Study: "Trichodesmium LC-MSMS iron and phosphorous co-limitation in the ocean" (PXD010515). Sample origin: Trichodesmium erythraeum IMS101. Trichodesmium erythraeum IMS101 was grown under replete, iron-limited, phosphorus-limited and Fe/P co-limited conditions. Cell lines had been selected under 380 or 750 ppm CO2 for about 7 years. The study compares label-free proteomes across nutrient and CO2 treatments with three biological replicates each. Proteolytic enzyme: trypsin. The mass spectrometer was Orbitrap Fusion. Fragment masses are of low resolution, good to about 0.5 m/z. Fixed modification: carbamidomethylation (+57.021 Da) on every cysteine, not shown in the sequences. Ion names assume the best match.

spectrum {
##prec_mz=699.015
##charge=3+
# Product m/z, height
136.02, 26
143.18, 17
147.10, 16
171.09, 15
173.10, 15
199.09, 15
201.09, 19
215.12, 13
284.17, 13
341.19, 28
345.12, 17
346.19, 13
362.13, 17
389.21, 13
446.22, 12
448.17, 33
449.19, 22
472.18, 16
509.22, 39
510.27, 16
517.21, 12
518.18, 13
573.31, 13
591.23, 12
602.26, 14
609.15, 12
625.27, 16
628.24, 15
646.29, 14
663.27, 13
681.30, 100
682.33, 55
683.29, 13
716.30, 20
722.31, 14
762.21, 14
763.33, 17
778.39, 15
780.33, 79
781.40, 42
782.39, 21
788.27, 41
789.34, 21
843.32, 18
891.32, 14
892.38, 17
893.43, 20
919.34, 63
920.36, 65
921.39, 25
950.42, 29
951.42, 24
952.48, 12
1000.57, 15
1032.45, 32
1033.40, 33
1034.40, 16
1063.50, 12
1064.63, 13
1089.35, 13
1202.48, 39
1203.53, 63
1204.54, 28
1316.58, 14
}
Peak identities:
m/z 147.10: y1
m/z 362.13: y3
m/z 509.22: y4
m/z 681.30: y6
m/z 341.19: y6 2+
m/z 780.33: y7
m/z 893.43: y8
m/z 950.42: y9
m/z 1063.50: y10
m/z 448.17: b3
m/z 788.27: b6
m/z 919.34: b7
m/z 1032.45: b8
m/z 573.31: b9 2+
m/z 1202.48: b10
m/z 602.26: b10 2+
m/z 345.12: y3-NH3
m/z 663.27: y6-H2O
m/z 763.33: y7-NH3
m/z 646.29: a5
m/z 891.32: a7
m/z 517.21: a4 or b8 2+
m/z 136.02: immonium Y
m/z 510.27: y4 isotope
m/z 682.33: y6 isotope
m/z 781.40: y7 isotope
m/z 789.34: b6 isotope
Ranked matches: {"YFHPENMILGIVGDFNTK": 0.99}
Modifications: none | Chemical formula: C97H143N23O27S | Calculated monoisotopic mass: 2094.0244 Da | Bond coverage: 11 of 17 | From protein: Peptidase M16-like (Tery_2774, Q110W7) | Position in protein: 234-251 | Order not shown by the fragments: Y1-H3, P4-N6, G13-D14, N16-T17